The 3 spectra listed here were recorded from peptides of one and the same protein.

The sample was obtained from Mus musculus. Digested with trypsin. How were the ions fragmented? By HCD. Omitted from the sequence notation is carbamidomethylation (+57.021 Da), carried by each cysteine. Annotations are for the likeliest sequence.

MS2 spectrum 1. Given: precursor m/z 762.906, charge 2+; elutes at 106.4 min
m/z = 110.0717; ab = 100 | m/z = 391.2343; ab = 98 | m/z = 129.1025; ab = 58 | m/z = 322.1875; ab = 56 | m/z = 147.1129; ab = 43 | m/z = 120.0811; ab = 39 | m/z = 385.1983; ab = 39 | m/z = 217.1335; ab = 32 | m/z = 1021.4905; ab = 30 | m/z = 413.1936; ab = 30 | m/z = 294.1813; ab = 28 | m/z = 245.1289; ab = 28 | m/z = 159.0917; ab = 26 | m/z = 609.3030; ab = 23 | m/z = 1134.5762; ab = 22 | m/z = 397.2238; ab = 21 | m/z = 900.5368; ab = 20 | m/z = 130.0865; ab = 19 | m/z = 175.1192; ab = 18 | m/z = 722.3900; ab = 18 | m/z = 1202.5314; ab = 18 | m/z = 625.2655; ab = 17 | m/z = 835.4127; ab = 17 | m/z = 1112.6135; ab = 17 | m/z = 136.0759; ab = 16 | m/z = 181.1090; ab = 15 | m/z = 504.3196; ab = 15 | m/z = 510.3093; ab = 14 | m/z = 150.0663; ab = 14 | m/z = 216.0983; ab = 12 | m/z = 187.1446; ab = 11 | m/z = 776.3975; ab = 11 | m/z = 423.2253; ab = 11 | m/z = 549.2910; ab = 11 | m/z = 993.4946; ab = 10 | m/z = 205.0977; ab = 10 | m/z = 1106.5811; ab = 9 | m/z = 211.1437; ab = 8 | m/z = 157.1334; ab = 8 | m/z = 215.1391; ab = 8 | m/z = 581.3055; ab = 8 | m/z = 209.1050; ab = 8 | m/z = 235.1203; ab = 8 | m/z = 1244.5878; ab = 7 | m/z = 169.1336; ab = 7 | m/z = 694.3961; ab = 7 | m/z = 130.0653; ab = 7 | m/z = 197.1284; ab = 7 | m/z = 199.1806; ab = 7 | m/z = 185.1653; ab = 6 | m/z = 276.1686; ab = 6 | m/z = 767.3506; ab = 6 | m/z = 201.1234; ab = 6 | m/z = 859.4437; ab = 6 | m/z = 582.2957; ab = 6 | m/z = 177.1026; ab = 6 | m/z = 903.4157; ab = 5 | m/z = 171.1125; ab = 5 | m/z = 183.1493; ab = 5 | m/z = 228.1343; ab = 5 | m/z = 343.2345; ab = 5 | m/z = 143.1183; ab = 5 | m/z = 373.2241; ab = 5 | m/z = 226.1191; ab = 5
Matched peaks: {"147.1129": "y1", "294.1813": "y2", "391.2343": "y3", "504.3196": "y4", "900.5368": "y7", "1112.6135": "y9", "205.0977": "b2", "413.1936": "b4", "835.4127": "b8", "1021.4905": "b9", "1134.5762": "b10", "129.1025": "y1-H2O", "130.0865": "y1-NH3", "276.1686": "y2-H2O", "373.2241": "y3-H2O", "177.1026": "a2", "385.1983": "a4", "993.4946": "a9", "1106.5811": "a10", "181.1090": "AH-CO internal", "183.1493": "PL-CO internal", "209.1050": "AH internal", "211.1437": "PL internal", "217.1335": "PF-CO internal", "235.1203": "HP internal", "245.1289": "PF internal", "397.2238": "PLW internal", "423.2253": "PDPL internal", "510.3093": "PLWI internal", "609.3030": "PDPLW internal", "722.3900": "PDPLWI internal", "110.0717": "Imm-H", "120.0811": "Imm-F", "159.0917": "Imm-W"}
Possible identities:
- GFAHPDPLWIPFK | 0.99

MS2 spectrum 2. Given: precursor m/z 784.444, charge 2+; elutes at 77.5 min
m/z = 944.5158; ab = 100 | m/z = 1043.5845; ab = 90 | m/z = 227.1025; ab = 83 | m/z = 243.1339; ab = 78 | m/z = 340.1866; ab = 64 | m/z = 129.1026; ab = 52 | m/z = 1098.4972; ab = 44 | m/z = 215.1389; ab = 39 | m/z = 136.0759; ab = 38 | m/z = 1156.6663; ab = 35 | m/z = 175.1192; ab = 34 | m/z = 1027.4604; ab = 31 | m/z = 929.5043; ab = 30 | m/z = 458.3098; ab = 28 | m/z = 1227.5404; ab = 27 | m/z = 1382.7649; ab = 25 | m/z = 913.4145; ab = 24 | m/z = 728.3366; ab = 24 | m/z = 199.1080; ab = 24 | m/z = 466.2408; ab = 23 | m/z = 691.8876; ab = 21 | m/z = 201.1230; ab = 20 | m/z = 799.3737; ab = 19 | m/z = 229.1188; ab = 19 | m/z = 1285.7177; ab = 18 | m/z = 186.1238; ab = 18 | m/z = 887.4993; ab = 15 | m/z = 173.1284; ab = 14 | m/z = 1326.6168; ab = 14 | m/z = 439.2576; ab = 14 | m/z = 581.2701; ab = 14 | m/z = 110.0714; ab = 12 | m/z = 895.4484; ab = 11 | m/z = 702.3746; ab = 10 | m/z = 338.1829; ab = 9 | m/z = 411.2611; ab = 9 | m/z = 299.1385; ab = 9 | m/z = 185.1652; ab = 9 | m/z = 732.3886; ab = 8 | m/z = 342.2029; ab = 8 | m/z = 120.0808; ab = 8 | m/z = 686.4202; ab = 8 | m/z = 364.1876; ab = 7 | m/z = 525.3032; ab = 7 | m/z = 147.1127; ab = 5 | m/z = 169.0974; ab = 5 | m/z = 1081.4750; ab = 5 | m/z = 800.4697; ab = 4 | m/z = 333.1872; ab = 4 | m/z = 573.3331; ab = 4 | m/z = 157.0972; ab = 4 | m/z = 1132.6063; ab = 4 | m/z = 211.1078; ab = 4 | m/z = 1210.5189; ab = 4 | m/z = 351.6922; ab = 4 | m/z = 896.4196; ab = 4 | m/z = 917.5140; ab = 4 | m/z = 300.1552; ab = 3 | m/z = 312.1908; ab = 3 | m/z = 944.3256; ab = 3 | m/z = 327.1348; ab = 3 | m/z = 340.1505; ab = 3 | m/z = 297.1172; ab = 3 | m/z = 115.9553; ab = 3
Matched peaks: {"175.1192": "y1", "458.3098": "y4", "573.3331": "y5", "686.4202": "y6", "800.4697": "y7", "887.4993": "y8", "944.5158": "y9", "1043.5845": "y10", "1156.6663": "y11", "1285.7177": "y12", "1382.7649": "y13", "691.8876": "y13(2+)", "186.1238": "b2", "525.3032": "b5", "169.0974": "b2-NH3", "300.1552": "LDA internal", "340.1866": "PEI internal", "342.2029": "EIV internal", "439.2576": "PEIV internal"}
Possible identities:
- GKPEIVGSNLDALVR | 0.99

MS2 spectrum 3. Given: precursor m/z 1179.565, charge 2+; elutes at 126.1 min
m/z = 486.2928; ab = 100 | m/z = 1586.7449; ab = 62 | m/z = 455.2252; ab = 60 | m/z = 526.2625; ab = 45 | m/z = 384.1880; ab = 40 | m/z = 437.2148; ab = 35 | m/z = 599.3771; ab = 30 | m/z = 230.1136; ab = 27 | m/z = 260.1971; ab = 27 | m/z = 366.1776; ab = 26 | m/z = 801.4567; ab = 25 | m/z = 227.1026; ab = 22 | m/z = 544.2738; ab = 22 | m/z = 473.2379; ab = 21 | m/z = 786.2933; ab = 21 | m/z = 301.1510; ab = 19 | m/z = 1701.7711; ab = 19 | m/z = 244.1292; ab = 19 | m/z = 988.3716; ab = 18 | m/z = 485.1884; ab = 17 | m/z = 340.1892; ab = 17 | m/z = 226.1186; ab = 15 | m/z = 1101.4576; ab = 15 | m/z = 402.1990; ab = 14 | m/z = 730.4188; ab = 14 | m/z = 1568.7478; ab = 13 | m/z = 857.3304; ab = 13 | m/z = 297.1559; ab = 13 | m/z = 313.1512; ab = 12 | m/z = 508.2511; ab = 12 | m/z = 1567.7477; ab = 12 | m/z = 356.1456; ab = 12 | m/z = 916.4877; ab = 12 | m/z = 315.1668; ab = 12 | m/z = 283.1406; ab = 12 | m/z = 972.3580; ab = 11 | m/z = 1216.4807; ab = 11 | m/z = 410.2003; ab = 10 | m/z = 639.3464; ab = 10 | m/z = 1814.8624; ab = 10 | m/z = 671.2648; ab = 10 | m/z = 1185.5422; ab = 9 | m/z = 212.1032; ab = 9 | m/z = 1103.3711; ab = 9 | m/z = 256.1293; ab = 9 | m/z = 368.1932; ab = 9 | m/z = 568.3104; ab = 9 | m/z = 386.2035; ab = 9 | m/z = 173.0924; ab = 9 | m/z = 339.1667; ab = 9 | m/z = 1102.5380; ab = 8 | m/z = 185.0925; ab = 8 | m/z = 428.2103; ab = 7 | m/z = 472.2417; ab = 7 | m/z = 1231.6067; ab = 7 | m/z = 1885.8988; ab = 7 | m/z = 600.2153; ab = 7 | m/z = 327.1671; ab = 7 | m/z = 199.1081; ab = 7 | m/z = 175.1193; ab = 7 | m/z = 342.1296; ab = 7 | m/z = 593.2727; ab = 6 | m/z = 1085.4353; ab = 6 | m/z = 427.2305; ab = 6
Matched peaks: {"260.1971": "y2", "486.2928": "y4", "599.3771": "y5", "730.4188": "y6", "801.4567": "y7", "916.4877": "y8", "1231.6067": "y10", "1586.7449": "y13", "1701.7711": "y14", "1814.8624": "y15", "1885.8988": "y16", "230.1136": "b3", "301.1510": "b4", "402.1990": "b5", "473.2379": "b6", "544.2738": "b7", "1568.7478": "y13-H2O", "212.1032": "b3-H2O", "283.1406": "b4-H2O", "384.1880": "b5-H2O", "455.2252": "b6-H2O", "526.2625": "b7-H2O", "639.3464": "b8-H2O", "173.0924": "AT internal", "199.1081": "PE-CO internal", "226.1186": "AAT-H2O internal", "227.1026": "PE internal", "244.1292": "AAT internal", "315.1668": "AAAT internal", "340.1892": "LPE internal", "342.1296": "DPE internal", "356.1456": "PEE internal", "485.1884": "PEEE internal", "671.2648": "PEEEW internal", "786.2933": "PEEEWD internal"}
Possible identities:
- SAAATAALDPEEEWDAMLPELK | 0.99

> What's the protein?
Condensin complex subunit 1 (Ncapd2, Q8K2Z4).

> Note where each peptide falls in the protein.
SAAATAALDPEEEWDAMLPELK (466-487), GKPEIVGSNLDALVR (774-788), GFAHPDPLWIPFK (846-858).

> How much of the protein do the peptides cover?
Coverage by residue: 50 of 1392 (4%).